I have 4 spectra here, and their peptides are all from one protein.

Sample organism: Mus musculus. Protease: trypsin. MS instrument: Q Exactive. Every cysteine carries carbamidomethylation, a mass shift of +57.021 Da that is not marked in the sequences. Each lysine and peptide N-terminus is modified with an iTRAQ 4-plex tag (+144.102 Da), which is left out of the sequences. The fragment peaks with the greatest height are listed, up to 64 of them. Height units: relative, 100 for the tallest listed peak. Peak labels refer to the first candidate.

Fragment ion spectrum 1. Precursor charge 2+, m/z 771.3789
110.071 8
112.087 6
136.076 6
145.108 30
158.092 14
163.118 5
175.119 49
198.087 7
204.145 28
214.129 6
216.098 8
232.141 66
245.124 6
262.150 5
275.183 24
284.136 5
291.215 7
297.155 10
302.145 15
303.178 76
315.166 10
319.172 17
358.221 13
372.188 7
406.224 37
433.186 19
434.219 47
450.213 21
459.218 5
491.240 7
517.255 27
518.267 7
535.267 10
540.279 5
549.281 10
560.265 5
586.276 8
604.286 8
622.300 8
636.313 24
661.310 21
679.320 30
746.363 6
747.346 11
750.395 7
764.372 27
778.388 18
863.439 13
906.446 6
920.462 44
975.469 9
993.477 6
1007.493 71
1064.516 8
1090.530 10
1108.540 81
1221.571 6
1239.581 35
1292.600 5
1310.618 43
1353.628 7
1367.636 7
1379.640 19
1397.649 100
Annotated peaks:
m/z 112.087: immonium R-NH3
m/z 145.108: whole tag
m/z 158.092: y1-NH3
m/z 175.119: y1
m/z 198.087: QS-H2O internal
m/z 204.145: a1
m/z 216.098: QS internal
m/z 232.141: b1
m/z 245.124: y2-NH3
m/z 262.150: y2
m/z 275.183: a2
m/z 297.155: VQS-H2O internal
m/z 302.145: y3-NH3
m/z 303.178: b2
m/z 315.166: VQS internal
m/z 319.172: y3
m/z 372.188: SGVQ internal
m/z 406.224: a3
m/z 433.186: y4-NH3
m/z 434.219: b3
m/z 450.213: y4
m/z 517.255: b4-H2O
m/z 535.267: b4
m/z 549.281: y5
m/z 604.286: b5-H2O
m/z 622.300: b5
m/z 636.313: y6
m/z 661.310: b6-H2O
m/z 679.320: b6
m/z 746.363: y7-H2O
m/z 747.346: y7-NH3
m/z 750.395: a7
m/z 764.372: y7
m/z 778.388: b7
m/z 863.439: y8
m/z 906.446: b8
m/z 920.462: y9
m/z 975.469: b9-H2O
m/z 993.477: b9
m/z 1007.493: y10
m/z 1090.530: y11-H2O
m/z 1108.540: y11
m/z 1221.571: y12-H2O
m/z 1239.581: y12
m/z 1292.600: y13-H2O
m/z 1310.618: y13
m/z 1367.636: b13
Top hit: SAMTSGVQSVMGSR
ID confidence: very strong, 99%
Runners-up: none found

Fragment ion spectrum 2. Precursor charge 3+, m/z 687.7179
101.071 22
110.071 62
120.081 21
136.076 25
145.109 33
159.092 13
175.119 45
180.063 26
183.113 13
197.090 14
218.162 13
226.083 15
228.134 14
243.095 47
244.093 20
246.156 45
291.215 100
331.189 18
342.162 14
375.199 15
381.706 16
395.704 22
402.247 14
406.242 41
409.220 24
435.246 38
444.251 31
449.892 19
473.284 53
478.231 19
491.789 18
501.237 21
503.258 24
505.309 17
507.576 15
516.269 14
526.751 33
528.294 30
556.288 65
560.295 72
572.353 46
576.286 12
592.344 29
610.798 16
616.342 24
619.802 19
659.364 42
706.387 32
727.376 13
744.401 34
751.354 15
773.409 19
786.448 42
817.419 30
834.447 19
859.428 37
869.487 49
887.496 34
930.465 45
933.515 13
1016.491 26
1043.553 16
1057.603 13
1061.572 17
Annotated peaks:
m/z 101.071: immonium Q
m/z 145.109: whole tag
m/z 228.134: GAV internal
m/z 291.215: y1
m/z 402.247: b3
m/z 406.242: y2
m/z 473.284: b4
m/z 505.309: y3
m/z 572.353: b5
m/z 592.344: y4
m/z 706.387: y5
m/z 786.448: b7
m/z 817.419: y6-NH3
m/z 834.447: y6
m/z 869.487: b8-H2O
m/z 887.496: b8
m/z 933.515: y7
m/z 1043.553: y9-H2O
m/z 1057.603: b10
m/z 1061.572: y9
Top hit: VTGAVDVTLGAVQNSVDK
ID confidence: very strong, 99%
Runners-up: none found

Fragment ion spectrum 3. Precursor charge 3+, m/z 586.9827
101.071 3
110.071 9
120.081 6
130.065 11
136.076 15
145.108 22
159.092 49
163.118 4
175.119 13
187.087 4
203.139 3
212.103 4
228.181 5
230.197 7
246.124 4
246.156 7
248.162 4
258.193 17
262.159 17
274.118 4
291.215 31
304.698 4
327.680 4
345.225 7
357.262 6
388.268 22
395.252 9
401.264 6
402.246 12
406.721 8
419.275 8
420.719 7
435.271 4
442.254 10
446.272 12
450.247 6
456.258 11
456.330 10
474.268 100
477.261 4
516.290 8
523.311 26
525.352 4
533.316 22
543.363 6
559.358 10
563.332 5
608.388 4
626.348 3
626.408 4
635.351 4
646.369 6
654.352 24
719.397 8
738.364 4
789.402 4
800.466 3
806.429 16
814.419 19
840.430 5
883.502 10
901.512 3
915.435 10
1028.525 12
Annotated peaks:
m/z 101.071: immonium Q
m/z 110.071: immonium H
m/z 145.108: whole tag
m/z 159.092: immonium W
m/z 230.197: a1
m/z 246.124: SW-CO internal
m/z 258.193: b1
m/z 262.159: b3²⁺
m/z 274.118: SW internal
m/z 291.215: y1
m/z 327.680: b4²⁺
m/z 395.252: b2
m/z 401.264: y2-H2O
m/z 402.246: y2-NH3
m/z 419.275: y2
m/z 420.719: b5²⁺
m/z 477.261: b6²⁺
m/z 516.290: y3-NH3
m/z 523.311: b3
m/z 533.316: y3
m/z 654.352: b4
m/z 719.397: y4
m/z 789.402: y5-NH3
m/z 806.429: y5
m/z 840.430: b5
Top hit: LHQMWLSWNQK
ID confidence: very strong, 99%
Runners-up: none found

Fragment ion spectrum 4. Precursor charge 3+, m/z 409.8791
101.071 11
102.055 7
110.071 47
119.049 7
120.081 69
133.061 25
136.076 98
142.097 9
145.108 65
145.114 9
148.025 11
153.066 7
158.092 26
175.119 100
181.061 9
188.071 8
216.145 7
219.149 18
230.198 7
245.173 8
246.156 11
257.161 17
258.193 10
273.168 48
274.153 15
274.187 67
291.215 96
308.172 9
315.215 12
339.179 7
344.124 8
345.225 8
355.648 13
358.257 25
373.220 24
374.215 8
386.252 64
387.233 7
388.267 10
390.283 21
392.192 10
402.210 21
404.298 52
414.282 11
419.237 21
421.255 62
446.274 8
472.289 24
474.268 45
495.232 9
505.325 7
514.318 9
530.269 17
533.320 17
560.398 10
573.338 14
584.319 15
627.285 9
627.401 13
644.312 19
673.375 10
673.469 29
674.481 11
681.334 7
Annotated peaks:
m/z 101.071: immonium Q
m/z 102.055: immonium E
m/z 120.081: immonium F
m/z 136.076: immonium Y
m/z 145.108: whole tag
m/z 158.092: y1-NH3
m/z 175.119: y1
m/z 245.173: a1
m/z 257.161: y2-NH3
m/z 273.168: b1
m/z 274.187: y2
m/z 374.215: a2
m/z 402.210: b2
m/z 421.255: y3
m/z 530.269: b3
m/z 584.319: y4
m/z 627.285: b4-NH3
m/z 644.312: b4
m/z 681.334: y5-NH3
Top hit: QEQNYFVR
ID confidence: very strong, 99%
Runners-up: none found

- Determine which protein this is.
  Perilipin-3 (Plin3, Q9DBG5).

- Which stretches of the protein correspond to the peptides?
  VTGAVDVTLGAVQNSVDK (151-168), SAMTSGVQSVMGSR (171-184), QEQNYFVR (235-242), LHQMWLSWNQK (301-311).

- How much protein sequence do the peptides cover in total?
  The sequence coverage is 51 of 437 residues, equal to 12%.